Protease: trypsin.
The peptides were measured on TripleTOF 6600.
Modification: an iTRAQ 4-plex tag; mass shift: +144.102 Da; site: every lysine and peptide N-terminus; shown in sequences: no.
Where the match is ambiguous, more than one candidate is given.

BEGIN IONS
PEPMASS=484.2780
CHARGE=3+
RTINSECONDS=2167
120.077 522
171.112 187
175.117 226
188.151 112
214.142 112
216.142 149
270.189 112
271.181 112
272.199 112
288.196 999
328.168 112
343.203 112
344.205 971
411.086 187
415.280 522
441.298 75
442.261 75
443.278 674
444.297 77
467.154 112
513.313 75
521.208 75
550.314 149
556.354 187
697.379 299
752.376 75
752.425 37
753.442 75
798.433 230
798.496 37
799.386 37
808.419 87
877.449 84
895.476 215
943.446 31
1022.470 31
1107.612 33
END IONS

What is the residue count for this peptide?
11 residues in total.

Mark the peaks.
  175.117 y_1
  288.196 y_2
  550.314 y_4
  697.379 y_5
  798.433 y_6
  895.476 y_7
  1107.612 y_9
  216.142 b_1
  344.205 b_2
  443.278 b_3
  556.354 b_4
  270.189 y_2-18
  271.181 y_2-17
  877.449 y_7-18
  188.151 a_1
  415.280 a_3

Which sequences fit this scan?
{"AQVLPTFFDIR": "confident"}

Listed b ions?
b1, b2, b3 and b4.

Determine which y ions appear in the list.
y1, y2, y4, y5, y6, y7 and y9.

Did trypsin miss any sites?
Zero missed sites.

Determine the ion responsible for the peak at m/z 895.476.
Ion: y_7. m/z: 895.476. Corresponds to the last 7 residues (PTFFDIR), charge 1+.